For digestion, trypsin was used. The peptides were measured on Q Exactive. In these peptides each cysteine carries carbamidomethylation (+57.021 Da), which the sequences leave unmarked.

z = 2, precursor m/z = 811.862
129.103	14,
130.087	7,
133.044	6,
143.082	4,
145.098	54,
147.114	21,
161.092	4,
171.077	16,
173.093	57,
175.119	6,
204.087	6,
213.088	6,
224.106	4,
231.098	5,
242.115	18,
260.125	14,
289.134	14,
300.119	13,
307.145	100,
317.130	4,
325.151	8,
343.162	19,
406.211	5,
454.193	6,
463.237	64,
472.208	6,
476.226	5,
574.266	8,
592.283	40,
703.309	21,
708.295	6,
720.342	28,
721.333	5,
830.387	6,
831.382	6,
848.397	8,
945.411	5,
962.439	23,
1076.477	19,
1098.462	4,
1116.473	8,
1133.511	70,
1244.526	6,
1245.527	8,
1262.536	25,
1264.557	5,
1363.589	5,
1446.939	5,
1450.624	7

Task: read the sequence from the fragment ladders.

In neutral form, the 2+ precursor at m/z 811.862 has a mass of 1621.709 Da.

Take water plus a proton (19.018) as the start and read the y series from the C-terminus:
y1 147.114: +128.096 = K
y2 307.145: +160.031 = C(+57.02)
y3 406.211: +99.066 = V
y4 463.237: +57.026 = G
y5 592.283: +129.046 = E
y6 720.342: +128.059 = Q
y7 848.397: +128.055 = Q
y8 962.439: +114.042 = N
y9 1076.477: +114.038 = N
y10 1133.511: +57.034 = G
y11 1262.536: +129.025 = E
y12 1363.589: +101.053 = T
y13 1450.624: +87.035 = S
From the end of the y ladder to the whole peptide (MH+): 172.09 = maybe A + T; order not shown

b-ion series, N-terminus onward, starting at 1.007 (a proton):
b2 173.093: +172.086 = maybe A + T; order not shown
b3 260.125: +87.032 = S

That gives [gap 172.086]STEGNNQQEGVCK; these steps do not settle the rest.

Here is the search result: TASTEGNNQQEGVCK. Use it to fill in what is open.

- TA: calculated 172.085, observed 172.086
The whole peptide comes to 1621.700 Da, against 1621.709 measured.

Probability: 99%
Identified fragments:
129.103 → y1-H2O
130.087 → y1-NH3
133.044 → Imm-C(cam)
145.098 → a2
147.114 → y1
173.093 → b2
213.088 → TE-H2O internal
231.098 → TE internal
242.115 → b3-H2O
260.125 → b3
289.134 → y2-H2O
307.145 → y2
317.130 → GVC internal
343.162 → b4-H2O
406.211 → y3
463.237 → y4
472.208 → b5-H2O
574.266 → y5-H2O
592.283 → y5
703.309 → y6-NH3
720.342 → y6
830.387 → y7-H2O
831.382 → y7-NH3
848.397 → y7
945.411 → y8-NH3
962.439 → y8
1076.477 → y9
1116.473 → y10-NH3
1133.511 → y10
1244.526 → y11-H2O
1245.527 → y11-NH3
1262.536 → y11
1363.589 → y12
1450.624 → y13